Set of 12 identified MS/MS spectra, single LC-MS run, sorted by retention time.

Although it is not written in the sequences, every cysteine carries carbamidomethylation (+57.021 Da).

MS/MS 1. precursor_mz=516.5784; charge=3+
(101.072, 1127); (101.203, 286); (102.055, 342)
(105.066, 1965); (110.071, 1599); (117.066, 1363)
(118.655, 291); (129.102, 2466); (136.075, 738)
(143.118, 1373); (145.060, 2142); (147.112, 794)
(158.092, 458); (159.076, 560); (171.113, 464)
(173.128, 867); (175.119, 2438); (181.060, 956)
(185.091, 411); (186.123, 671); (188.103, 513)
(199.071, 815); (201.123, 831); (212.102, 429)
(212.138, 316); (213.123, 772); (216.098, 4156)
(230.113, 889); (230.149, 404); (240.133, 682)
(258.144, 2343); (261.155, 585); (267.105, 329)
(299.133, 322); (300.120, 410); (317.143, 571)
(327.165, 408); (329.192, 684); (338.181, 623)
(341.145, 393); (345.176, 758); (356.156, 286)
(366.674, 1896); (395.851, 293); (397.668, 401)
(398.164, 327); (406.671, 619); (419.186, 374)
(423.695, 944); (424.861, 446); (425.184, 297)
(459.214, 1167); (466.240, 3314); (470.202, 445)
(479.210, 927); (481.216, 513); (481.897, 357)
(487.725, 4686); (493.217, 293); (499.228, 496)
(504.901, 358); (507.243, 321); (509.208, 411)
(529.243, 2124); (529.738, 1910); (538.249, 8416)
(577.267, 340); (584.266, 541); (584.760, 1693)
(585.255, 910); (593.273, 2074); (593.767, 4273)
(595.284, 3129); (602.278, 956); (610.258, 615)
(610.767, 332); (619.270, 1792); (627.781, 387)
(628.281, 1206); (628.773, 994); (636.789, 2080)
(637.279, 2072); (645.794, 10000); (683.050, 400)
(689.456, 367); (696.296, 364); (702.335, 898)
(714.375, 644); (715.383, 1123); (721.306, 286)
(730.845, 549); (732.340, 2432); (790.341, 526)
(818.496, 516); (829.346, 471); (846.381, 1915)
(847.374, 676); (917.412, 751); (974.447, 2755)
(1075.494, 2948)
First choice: SGLSQTGANHEGAYR
Est. probability: 99%
Monoisotopic mass: 1546.7124 Da; Backbone bonds with an ion: 13 of 14; From protein: RAF-like serine/threonine-protein kinase PRAF (PRAF, A0A2R6XIK6); Position in protein: 588-602
What each peak is:
y12 2+	645.794
y10 2+	538.249
y9 2+	487.725
y11-NH3 2+	593.767
SQ internal	216.098
y4	466.240
y5	595.284
y10	1075.494
y9	974.447
y1	175.119
y6	732.340
b3	258.144
b2	145.060
y10-H2O 2+	529.243
y12-H2O 2+	636.789
y11-H2O 2+	593.273
y12-NH3 2+	637.279
y7	846.381
y10-NH3 2+	529.738
y6 2+	366.674
immonium H	110.071
GL-CO internal	143.118
a2	117.066
y8 2+	459.214
immonium Q	101.072
y11 2+	602.278
y7 2+	423.695
y9-NH3 2+	479.210
b8	702.335
QT internal	230.113
LS-CO internal	173.128
LS internal	201.123
b4	345.176
y8	917.412
immonium Y	136.075
b3-H2O	240.133
y2	338.181
SQT internal	317.143
TG internal	159.076
y14 2+	730.845
SQ-CO internal	188.103
GL internal	171.113
y1-NH3	158.092
QT-H2O internal	212.102
b4-H2O	327.165
a3	230.149
immonium E	102.055
y5-H2O	577.267
SQT-H2O internal	299.133

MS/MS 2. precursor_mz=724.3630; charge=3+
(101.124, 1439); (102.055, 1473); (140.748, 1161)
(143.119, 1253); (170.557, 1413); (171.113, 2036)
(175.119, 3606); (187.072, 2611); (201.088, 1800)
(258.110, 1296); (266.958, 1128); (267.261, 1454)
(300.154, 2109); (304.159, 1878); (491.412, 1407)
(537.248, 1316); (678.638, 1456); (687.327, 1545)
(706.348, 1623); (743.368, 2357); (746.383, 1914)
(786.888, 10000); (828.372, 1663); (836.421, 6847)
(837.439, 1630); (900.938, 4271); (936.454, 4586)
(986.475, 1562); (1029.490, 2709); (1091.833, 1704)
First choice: LGEAEVSTGQTLHSGADQSKR
Est. probability: 90%
Monoisotopic mass: 2170.0614 Da; Backbone bonds with an ion: 8 of 20; From protein: Uncharacterized protein (AXG93_3751s1080, A0A176W199); Position in protein: 283-303
What each peak is:
y15 2+	786.888
y16 2+	836.421
y18 2+	936.454
y17 2+	900.938
y1	175.119
y20 2+	1029.490
GE internal	187.072
y14 2+	743.368
b3	300.154
b2	171.113
EA internal	201.088
immonium E	102.055
a2	143.119

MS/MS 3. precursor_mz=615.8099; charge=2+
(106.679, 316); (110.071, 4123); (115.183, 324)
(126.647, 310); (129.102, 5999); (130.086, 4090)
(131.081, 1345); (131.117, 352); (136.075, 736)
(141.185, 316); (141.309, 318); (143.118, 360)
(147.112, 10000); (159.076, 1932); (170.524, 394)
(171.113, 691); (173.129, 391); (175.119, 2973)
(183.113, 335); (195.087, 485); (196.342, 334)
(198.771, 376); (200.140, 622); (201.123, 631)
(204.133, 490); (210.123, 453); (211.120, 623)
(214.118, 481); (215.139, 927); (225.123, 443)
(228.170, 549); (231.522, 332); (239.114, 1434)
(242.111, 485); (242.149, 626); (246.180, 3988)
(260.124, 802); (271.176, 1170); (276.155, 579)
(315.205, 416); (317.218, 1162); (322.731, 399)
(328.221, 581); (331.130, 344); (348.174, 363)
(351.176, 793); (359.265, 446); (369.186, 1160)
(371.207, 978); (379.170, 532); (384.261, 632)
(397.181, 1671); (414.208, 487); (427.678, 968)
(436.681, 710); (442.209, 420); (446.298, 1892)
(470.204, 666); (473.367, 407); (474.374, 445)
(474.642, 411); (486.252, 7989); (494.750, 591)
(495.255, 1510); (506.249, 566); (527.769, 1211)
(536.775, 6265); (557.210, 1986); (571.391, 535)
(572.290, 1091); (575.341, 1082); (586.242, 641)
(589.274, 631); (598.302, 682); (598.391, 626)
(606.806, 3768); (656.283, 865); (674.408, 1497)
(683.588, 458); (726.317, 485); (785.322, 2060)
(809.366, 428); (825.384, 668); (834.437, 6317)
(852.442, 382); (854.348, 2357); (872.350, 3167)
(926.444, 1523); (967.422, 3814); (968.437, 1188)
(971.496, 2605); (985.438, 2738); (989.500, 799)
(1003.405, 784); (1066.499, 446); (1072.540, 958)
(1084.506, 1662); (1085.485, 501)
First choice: SATHCVESLVK
Est. probability: 99%
Monoisotopic mass: 1229.6074 Da; Backbone bonds with an ion: 10 of 10; From protein: monodehydroascorbate reductase (NADH) (Mp_7g06510, A0AAF6BWS7); Position in protein: 368-378
What each peak is:
y1	147.112
y8 2+	486.252
y7	834.437
y9 2+	536.775
y1-H2O	129.102
immonium H	110.071
y1-NH3	130.086
y2	246.180
b9-H2O	967.422
p-H2O 2+	606.806
b8	872.350
b9	985.438
y8	971.496
b8-H2O	854.348
b7	785.322
b5	557.210
b2	159.076
y4	446.298
b4	397.181
b10	1084.506
y6	674.408
TH internal	239.114
a2	131.081
y9-H2O 2+	527.769
a4	369.186
y10 2+	572.290
y5	575.341
b8-H2O 2+	427.678
y9	1072.540
b6	656.283
b3	260.124
b8 2+	436.681
SL internal	201.123
TH-CO internal	211.120
y2-H2O	228.170
b4-H2O	379.170
b3-H2O	242.111
y3	359.265
b10-H2O	1066.499
SL-CO internal	173.129
SL-H2O internal	183.113

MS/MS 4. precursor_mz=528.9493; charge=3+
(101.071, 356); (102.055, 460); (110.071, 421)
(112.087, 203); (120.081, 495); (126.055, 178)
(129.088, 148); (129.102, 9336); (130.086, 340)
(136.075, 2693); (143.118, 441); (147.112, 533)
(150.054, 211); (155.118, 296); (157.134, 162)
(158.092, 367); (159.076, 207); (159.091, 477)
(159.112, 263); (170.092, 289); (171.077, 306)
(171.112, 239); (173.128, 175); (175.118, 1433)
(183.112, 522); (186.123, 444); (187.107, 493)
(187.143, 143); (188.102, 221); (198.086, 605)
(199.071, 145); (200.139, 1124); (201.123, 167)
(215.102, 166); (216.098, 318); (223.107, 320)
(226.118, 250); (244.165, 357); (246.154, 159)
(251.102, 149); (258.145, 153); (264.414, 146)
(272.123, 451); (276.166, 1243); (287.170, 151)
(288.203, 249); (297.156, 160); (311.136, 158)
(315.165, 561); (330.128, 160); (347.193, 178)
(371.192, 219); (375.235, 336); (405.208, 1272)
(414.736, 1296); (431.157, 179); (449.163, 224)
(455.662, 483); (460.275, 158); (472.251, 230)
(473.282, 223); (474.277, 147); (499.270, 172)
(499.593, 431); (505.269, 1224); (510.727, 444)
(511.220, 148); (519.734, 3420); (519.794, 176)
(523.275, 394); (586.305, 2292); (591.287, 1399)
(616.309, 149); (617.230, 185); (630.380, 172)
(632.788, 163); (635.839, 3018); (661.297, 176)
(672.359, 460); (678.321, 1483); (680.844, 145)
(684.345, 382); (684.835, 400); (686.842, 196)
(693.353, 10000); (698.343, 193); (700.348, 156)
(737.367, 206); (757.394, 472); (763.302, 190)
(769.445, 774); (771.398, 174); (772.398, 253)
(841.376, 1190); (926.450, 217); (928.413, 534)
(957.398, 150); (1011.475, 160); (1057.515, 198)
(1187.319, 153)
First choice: AKDVDLDRPAELSR
Est. probability: 99%
Monoisotopic mass: 1583.8267 Da; Backbone bonds with an ion: 9 of 13; From protein: Casein kinase substrate phosphoprotein PP28 domain-containing protein (AXG93_4012s1310, A0A176VJY9); Position in protein: 87-100
What each peak is:
y12 2+	693.353
y11 2+	635.839
y10 2+	586.305
y1	175.118
y7 2+	414.736
y13 3+	505.269
b2	200.139
b3	315.165
b2-NH3	183.112
y13 2+	757.394
immonium E	102.055
y6	672.359
y12-NH3 2+	684.835
p-NH3 3+	523.275
y12-H2O 2+	684.345
y1-NH3	158.092
y3	375.235
y8 2+	472.251
immonium R-NH3	112.087
DVD internal	330.128
b3-H2O	297.156
a3	287.170

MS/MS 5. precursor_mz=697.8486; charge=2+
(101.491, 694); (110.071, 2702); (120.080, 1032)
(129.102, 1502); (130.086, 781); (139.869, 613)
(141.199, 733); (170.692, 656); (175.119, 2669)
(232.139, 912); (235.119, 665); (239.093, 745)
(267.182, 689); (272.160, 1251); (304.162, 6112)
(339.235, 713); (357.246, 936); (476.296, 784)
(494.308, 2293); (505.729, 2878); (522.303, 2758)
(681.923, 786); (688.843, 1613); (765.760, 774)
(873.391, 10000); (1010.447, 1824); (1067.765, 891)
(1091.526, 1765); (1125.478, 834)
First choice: LGTIHPEVEDER
Est. probability: 90%
Monoisotopic mass: 1393.6838 Da; Backbone bonds with an ion: 5 of 11; From protein: MalT-like TPR region domain-containing protein (AXG93_4295s1260, A0A176WC15); Position in protein: 583-594
What each peak is:
y7	873.391
y2	304.162
y8 2+	505.729
b5	522.303
immonium H	110.071
y1	175.119
a5	494.308
y8	1010.447
b10	1091.526
p-H2O 2+	688.843
b3	272.160
HP internal	235.119

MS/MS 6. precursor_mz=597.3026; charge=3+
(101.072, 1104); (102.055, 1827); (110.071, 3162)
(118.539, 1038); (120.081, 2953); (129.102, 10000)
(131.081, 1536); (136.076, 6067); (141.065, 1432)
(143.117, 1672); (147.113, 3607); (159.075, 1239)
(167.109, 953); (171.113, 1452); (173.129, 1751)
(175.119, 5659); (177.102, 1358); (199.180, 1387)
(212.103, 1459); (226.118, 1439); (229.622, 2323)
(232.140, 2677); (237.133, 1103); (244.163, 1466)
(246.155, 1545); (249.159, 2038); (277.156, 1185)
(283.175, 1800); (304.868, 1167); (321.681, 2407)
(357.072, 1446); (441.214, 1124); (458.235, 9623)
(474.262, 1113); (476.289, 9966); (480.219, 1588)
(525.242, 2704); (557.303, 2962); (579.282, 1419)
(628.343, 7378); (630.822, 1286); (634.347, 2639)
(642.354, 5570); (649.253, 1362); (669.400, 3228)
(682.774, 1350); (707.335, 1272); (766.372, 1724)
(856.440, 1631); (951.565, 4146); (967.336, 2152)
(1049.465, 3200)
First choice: VHGGEVQGGGNGLAVPEGR
Est. probability: 99%
Monoisotopic mass: 1788.8867 Da; Backbone bonds with an ion: 10 of 18
What each peak is:
y4	458.235
y6	628.343
y1	175.119
b12	1049.465
immonium H	110.071
y5	557.303
b12 2+	525.242
y2	232.140
y4 2+	229.622
immonium E	102.055
b5	480.219
b6	579.282
b7	707.335
y4-NH3	441.214
immonium Q	101.072
b2	237.133

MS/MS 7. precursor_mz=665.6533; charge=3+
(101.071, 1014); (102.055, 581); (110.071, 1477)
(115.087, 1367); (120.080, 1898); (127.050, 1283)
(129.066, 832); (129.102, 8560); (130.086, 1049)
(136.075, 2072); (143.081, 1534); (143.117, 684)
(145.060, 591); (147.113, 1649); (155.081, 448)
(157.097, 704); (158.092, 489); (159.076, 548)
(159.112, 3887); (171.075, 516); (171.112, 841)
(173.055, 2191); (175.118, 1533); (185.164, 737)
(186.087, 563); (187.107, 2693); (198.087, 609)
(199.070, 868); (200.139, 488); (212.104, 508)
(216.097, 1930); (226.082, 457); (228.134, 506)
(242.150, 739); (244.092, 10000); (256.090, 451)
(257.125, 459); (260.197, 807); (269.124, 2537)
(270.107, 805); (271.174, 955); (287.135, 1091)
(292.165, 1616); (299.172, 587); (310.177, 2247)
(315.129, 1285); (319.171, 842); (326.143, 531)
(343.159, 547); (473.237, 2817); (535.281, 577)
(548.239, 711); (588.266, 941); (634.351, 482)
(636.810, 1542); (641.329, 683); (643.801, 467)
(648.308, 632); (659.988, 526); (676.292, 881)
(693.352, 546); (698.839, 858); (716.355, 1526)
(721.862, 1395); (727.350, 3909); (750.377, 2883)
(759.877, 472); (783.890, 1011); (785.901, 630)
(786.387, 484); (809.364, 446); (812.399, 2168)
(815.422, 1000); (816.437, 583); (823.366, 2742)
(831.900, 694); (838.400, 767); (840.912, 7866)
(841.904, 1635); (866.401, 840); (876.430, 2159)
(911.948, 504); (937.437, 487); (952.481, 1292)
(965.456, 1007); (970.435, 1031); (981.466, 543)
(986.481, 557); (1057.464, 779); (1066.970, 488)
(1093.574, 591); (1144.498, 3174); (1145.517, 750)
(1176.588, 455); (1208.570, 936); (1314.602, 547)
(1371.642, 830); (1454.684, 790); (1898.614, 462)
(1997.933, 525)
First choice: GDAAGGLGDESLHVKDYKY
Est. probability: 99%
Monoisotopic mass: 1993.9381 Da; Backbone bonds with an ion: 14 of 18; From protein: Fructose-bisphosphate aldolase (MARPO_0031s0128, A0A2R6X7T8); Position in protein: 339-357
What each peak is:
b3	244.092
y15 2+	840.912
y12 2+	727.350
y3	473.237
y2	310.177
b2	173.055
y14 2+	812.399
y16 2+	876.430
immonium Y	136.075
a3	216.097
y2-H2O	292.165
y5	716.355
immonium H	110.071
y7	952.481
b4	315.129
a4	287.135
y13 2+	783.890
y6	815.422
y4	588.266
y11 2+	698.839
y15-H2O 2+	831.900
y10 2+	641.329
a2	145.060
AGGL internal	299.172
immonium E	102.055
AGG internal	186.087
GLGD internal	343.159
GGL internal	228.134
y17 2+	911.948
AAGG internal	257.125
b3-H2O	226.082
Probably co-isolated: SVSSFFQNDGSR [z=2] - y1 175.118, b2 187.107, y3 319.171, y5 548.239, y7 823.366, y8 970.435, y9 1057.464, y10 1144.498

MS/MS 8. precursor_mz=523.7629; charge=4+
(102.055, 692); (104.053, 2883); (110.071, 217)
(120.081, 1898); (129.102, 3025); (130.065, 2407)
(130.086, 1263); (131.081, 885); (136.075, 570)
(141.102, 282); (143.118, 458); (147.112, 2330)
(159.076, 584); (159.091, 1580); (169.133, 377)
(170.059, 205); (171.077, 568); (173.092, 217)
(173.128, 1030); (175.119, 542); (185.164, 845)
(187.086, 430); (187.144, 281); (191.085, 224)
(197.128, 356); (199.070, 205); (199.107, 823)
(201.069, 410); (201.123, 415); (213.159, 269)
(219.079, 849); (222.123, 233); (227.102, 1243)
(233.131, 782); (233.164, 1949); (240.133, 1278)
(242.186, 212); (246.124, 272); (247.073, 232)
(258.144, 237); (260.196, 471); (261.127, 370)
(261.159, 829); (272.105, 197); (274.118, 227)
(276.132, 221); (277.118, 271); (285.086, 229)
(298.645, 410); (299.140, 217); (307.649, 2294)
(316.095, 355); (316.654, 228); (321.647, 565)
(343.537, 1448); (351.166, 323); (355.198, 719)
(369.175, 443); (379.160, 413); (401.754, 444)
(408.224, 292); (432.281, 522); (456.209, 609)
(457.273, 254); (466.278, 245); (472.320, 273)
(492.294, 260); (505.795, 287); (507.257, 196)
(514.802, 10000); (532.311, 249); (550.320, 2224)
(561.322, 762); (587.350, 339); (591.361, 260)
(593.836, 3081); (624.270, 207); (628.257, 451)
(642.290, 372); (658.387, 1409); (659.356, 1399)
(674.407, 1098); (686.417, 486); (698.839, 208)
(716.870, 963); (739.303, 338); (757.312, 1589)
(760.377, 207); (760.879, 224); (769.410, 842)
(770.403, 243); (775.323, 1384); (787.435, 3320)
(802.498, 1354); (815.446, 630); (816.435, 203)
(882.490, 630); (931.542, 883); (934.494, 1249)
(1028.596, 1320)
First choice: EKESWDMSAPEKIETAIK
Est. probability: 99%
Monoisotopic mass: 2091.0194 Da; Backbone bonds with an ion: 13 of 17; From protein: peptidylprolyl isomerase (AXG93_2490s1560, A0A176W7I9); Position in protein: 391-408
What each peak is:
y9 2+	514.802
y11 2+	593.836
y1-H2O	129.102
immonium M	104.053
y1	147.112
y10 2+	550.320
b6-H2O	757.312
immonium W	159.091
y9 3+	343.537
y12 2+	659.356
b6	775.323
y7	802.498
y9	1028.596
b2-H2O	240.133
y1-NH3	130.086
PE internal	227.102
y6	674.407
y13 2+	716.870
SA-CO internal	131.081
y8	931.542
MS internal	219.079
PE-CO internal	199.107
y5	561.322
PEK internal	355.198
a1	102.055
b4-H2O	456.209
SA internal	159.076
b5-H2O 2+	321.647
y4	432.281
y2	260.196
y7 2+	401.754
b3-H2O	369.175
b6-H2O 2+	379.160
MS-H2O internal	201.069
b5-H2O	642.290
y9-H2O 2+	505.795
SW-CO internal	246.124
y8-H2O 2+	457.273
y8 2+	466.278
b2	258.144
DM internal	247.073
SW internal	274.118
MS-CO internal	191.085
TA internal	173.092
y2-H2O	242.186

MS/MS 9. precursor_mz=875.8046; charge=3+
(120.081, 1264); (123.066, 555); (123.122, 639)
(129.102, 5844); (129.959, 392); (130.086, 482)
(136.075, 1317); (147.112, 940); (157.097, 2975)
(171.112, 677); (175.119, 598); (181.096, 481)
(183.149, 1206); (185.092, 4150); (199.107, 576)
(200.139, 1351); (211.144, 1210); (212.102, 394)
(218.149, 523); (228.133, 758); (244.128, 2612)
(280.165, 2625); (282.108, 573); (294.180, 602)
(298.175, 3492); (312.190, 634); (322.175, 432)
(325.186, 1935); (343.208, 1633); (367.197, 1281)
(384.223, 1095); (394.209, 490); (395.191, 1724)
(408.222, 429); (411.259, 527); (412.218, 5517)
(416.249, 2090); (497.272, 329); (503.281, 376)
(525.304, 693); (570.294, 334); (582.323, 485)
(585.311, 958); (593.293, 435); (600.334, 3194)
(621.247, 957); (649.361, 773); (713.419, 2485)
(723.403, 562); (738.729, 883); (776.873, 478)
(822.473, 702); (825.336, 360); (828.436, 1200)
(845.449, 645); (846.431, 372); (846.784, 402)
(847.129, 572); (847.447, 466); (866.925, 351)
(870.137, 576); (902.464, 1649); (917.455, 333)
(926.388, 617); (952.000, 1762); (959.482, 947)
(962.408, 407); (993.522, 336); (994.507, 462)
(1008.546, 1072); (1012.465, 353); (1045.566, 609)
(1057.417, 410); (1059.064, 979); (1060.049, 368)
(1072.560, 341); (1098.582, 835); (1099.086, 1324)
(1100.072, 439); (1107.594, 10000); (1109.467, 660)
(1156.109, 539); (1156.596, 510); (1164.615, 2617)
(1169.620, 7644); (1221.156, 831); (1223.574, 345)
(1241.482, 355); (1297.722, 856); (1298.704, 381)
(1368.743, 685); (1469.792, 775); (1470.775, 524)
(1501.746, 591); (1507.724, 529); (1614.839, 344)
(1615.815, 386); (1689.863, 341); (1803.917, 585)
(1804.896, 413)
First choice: SPLNPTLVNGYTAKPLMDLPSPTAK
Est. probability: 99%
Monoisotopic mass: 2624.3884 Da; Backbone bonds with an ion: 22 of 24
What each peak is:
y21 2+	1107.594
y11	1169.620
y1-H2O	129.102
b4	412.218
b2	185.092
b3	298.175
y6	600.334
a2	157.097
b3-H2O	280.165
y22 2+	1164.615
y7	713.419
y4	416.249
PLN internal	325.186
y18 2+	952.000
b4-NH3	395.191
y17 2+	902.464
y2-H2O	200.139
y21-NH3 2+	1099.086
immonium Y	136.075
PL internal	211.144
PL-CO internal	183.149
y8	828.436
a4	384.223
y19 2+	1008.546
y20 2+	1059.064
y11 2+	585.311
y9	959.482
y1	147.112
y12	1297.722
y21-H2O 2+	1098.582
y23 2+	1221.156
y14	1469.792
y12 2+	649.361
LN internal	228.133
b8	822.473
PTLVN internal	525.304
y13	1368.743
PT-CO internal	171.112
y16 2+	845.449
PTL internal	312.190
PTL-H2O internal	294.180
y17	1803.917
PT internal	199.107
p-NH3 3+	870.137
b7	723.403
y22-NH3 2+	1156.109
PTLV internal	411.259
y2	218.149
b11	1156.596
b4-H2O	394.209
y6-H2O	582.323
y1-NH3	130.086
PT-H2O internal	181.096
b6-NH3	593.293
NP internal	212.102
y15-NH3	1615.815
y5	503.281
y15-H2O	1614.839
y16	1689.863
y10	1072.560
b10	993.522
PLMDL internal	570.294

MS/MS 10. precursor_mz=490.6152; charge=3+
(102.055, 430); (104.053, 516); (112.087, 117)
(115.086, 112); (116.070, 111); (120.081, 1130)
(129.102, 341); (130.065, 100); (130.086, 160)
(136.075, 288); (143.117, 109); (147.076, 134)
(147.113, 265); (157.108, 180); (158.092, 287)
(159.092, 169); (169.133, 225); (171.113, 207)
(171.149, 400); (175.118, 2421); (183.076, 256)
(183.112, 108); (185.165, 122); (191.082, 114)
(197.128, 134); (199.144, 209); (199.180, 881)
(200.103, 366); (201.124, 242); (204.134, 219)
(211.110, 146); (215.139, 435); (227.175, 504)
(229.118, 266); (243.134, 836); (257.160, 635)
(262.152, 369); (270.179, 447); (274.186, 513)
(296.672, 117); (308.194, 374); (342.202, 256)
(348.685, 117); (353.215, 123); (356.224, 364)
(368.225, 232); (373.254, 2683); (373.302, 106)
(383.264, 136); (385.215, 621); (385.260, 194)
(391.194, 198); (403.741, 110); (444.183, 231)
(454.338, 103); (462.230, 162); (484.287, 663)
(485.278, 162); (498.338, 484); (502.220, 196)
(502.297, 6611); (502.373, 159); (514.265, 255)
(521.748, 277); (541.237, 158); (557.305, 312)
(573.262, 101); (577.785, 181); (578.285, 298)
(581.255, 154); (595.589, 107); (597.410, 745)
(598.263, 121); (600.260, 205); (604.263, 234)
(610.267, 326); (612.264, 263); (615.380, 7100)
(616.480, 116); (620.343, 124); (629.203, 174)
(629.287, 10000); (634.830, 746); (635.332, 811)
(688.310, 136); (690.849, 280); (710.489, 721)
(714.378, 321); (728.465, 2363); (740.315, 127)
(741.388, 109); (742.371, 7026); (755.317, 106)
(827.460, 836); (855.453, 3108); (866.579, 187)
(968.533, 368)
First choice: RIDEDILLEVVR
Est. probability: 99%
Monoisotopic mass: 1468.8249 Da; Backbone bonds with an ion: 9 of 11; From protein: non-specific serine/threonine protein kinase (AXG93_4751s1340, A0A176VF60); Position in protein: 298-309
What each peak is:
b5	629.287
y5	615.380
b6	742.371
y4	502.297
b7	855.453
y3	373.254
y1	175.118
y6	728.465
IL-CO internal	199.180
LE internal	243.134
a7	827.460
y4-H2O	484.287
y2-NH3	257.160
b3	385.215
y2	274.186
IL internal	227.175
LE-CO internal	215.139
immonium E	102.055
VV-CO internal	171.149
y5 2+	308.194
b8	968.533
y3-NH3	356.224
a6	714.378
y1-NH3	158.092
ID internal	229.118
b5-NH3	612.264
DIL internal	342.202
b4	514.265
ID-CO internal	201.124
VV internal	199.144
y1-H2O	157.108
immonium R-NH3	112.087

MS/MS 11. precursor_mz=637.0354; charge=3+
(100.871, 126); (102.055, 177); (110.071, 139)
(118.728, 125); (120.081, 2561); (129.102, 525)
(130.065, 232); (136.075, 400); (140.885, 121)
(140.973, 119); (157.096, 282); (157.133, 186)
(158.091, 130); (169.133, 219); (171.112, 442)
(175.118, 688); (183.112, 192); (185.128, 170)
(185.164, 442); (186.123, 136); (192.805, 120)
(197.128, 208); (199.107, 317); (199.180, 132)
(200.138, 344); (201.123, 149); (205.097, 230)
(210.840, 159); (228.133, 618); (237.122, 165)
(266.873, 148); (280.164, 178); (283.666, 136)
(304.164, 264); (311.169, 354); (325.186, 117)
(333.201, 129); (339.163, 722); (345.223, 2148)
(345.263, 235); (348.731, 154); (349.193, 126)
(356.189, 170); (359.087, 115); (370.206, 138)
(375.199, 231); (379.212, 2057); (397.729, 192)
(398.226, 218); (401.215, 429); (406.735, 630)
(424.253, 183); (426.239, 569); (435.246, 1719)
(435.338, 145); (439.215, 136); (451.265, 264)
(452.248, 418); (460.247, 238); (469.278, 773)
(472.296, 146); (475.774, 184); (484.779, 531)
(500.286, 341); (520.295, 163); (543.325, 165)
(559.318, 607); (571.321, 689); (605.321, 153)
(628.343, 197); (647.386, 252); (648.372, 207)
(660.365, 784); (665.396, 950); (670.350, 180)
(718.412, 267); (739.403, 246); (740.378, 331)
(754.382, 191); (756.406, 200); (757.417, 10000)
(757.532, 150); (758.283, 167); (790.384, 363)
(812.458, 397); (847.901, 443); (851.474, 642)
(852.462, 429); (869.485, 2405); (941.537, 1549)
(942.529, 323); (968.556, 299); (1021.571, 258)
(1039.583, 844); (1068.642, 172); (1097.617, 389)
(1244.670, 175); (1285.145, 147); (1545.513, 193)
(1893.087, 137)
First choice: QVGALPVFGVAIPTVDGIR
Est. probability: 99%
Monoisotopic mass: 1908.0833 Da; Backbone bonds with an ion: 14 of 18
What each peak is:
y7	757.417
immonium F	120.081
b9	869.485
y3	345.223
y7 2+	379.212
y9	941.537
b7	665.396
b11	1039.583
y6	660.365
b5	469.278
b4-NH3	339.163
PVFGVA internal	571.321
y1	175.118
b9-H2O	851.474
b2	228.133
y5	559.318
VG-CO internal	129.102
VA internal	171.112
b9-NH3	852.462
PVFG internal	401.215
b5-NH3	452.248
b8	812.458
y11	1097.617
a2	200.138
PVFGV internal	500.286
PT internal	199.107
b10	968.556
VG internal	157.096
VFG internal	304.164
b5-H2O	451.265
b11-H2O	1021.571
b7-H2O	647.386
y7-H2O	739.403
y4	460.247
FGVA internal	375.199
FG internal	205.097
PV-CO internal	169.133
PV internal	197.128
b7-NH3	648.372
TV-H2O internal	183.112
AL-CO internal	157.133
y5 2+	280.164
AL internal	185.128
b4	356.189
TV internal	201.123
y7-H2O 2+	370.206
y1-NH3	158.091

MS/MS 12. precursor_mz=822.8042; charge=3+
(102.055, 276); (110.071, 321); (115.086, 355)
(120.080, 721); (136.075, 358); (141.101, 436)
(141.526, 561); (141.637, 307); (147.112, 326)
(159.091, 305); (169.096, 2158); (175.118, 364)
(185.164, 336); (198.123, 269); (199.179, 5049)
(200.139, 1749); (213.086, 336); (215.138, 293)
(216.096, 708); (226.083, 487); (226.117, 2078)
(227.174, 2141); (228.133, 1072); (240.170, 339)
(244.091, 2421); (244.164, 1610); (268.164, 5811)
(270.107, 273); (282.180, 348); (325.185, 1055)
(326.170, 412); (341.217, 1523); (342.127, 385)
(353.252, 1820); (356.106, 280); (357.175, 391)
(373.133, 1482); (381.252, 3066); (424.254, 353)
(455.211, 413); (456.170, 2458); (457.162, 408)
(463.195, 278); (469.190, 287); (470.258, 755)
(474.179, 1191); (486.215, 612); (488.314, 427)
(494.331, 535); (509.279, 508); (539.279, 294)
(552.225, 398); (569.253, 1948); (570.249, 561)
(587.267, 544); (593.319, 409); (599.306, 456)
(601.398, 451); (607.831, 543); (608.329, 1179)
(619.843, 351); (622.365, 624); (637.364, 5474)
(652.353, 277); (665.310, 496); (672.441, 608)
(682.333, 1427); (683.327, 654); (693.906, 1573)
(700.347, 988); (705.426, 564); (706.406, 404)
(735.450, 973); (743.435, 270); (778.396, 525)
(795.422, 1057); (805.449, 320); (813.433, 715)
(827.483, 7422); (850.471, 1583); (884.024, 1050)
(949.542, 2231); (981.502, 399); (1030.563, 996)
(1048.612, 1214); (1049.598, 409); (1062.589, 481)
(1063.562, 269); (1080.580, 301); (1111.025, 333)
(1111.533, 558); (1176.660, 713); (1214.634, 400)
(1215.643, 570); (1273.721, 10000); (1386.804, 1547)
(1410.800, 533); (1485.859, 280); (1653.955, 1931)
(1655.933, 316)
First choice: LINEETIPAVLPQVVDLLQHPK
Est. probability: 99%
Monoisotopic mass: 2465.3894 Da; Backbone bonds with an ion: 18 of 21
What each peak is:
y11	1273.721
y15 2+	827.483
PAV internal	268.164
y11 2+	637.364
a2	199.179
NE internal	244.091
y8	949.542
PA internal	169.096
b2	227.174
PQ internal	226.117
y15	1653.955
IN-CO internal	200.139
y2	244.164
y7	850.471
y12 2+	693.906
y12	1386.804
b3	341.217
NEE internal	373.133
b6-H2O	682.333
y9	1048.612
NEET internal	474.179
IN internal	228.133
b7-H2O	795.422
PQV internal	325.185
y16 2+	884.024
b6	700.347
y6	735.450
b4	470.258
b7	813.433
y10	1176.660
NE-CO internal	216.096
b6-NH3	683.327
y5	622.365
INEE internal	486.215
y4	509.279
NE-H2O internal	226.083
b10-H2O	1062.589
b5	599.306
PA-CO internal	141.101
INE internal	357.175
PQVV internal	424.254
IPA internal	282.180
y1	147.112
immonium H	110.071
b10	1080.580
PQVVD internal	539.279
TI internal	215.138
y13	1485.859
immonium E	102.055
y13 2+	743.435
PQ-CO internal	198.123
b10-NH3	1063.562

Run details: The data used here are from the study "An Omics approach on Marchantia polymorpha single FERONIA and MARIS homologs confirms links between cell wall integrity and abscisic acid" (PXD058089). Taxon: Marchantia polymorpha. The sample: run type: fraction series; material: thallus with rhizoids; pooled conditions: Tak-1, Tak-2, Mpfer-1, Mpmri-1; extract: strong cation exchange fractionation; fraction: SCX fraction 8. Proteolytic enzyme: trypsin. Fragmentation by HCD; spectra measured on Q Exactive Plus.